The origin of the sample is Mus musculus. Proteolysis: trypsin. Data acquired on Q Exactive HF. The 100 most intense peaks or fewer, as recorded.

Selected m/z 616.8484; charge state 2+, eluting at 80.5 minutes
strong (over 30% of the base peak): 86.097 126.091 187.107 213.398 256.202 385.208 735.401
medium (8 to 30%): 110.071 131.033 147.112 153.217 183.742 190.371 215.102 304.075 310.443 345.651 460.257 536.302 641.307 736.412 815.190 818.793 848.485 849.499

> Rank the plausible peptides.
DVK(+42.01)LAQFIEK
Confidence: high

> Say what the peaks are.
* 86.10 = immonium L/I
* 126.09 = immonium K(ac)-NH3
* 147.11 = y1
* 187.11 = a2
* 215.10 = b2
* 385.21 = b3
* 460.26 = internal LAQF
* 536.30 = y4
* 735.40 = y6
* 848.49 = y7

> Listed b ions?
b2 and b3.

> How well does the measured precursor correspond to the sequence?
The deviation from the calculated m/z of 616.8479 is +0.8 ppm.